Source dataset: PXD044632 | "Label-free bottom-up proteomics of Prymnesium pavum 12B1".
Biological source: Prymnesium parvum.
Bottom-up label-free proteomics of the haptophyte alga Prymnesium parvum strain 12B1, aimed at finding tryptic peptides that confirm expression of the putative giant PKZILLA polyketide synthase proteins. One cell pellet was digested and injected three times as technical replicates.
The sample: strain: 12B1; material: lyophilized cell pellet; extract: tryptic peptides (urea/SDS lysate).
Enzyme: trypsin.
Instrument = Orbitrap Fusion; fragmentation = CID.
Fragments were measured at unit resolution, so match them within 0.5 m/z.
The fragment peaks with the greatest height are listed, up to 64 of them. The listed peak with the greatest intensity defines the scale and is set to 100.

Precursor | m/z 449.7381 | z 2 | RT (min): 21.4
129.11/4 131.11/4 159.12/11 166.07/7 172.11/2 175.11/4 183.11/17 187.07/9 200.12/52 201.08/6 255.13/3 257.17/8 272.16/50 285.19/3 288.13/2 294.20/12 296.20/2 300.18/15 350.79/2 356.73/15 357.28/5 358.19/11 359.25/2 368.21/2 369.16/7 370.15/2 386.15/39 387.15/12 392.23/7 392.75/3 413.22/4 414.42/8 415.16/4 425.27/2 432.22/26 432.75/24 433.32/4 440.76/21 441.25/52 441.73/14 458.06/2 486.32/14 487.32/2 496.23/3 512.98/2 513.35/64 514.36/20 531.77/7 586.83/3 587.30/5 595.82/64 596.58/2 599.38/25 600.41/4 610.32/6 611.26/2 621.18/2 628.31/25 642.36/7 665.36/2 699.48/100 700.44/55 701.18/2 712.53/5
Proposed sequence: AQGEPQLR
Est. probability: 99%
Competing matches: none
Mods: none | Precursor mass error: -5.8 ppm | Bonds covered: 6 of 7 | Protein: Histidine kinase/HSP90-like ATPase domain-containing protein (AB1Y20_002618, A0AB34JB56) | Measured neutral mass: 897.462 Da | Residues whose order the peaks leave open: P5-Q6
Peak labels:
175.11  y1
288.13  y2
513.35  y4
642.36  y5
699.48  y6
414.42  y7++
200.12  b2
257.17  b3
386.15  b4
183.11  b2-NH3
368.21  b4-H2O
369.16  b4-NH3
172.11  a2
358.19  a4
440.76  prec-H2O++
370.15  b4-NH3 13C
387.15  b4 13C
514.36  y4 13C
700.44  y6 13C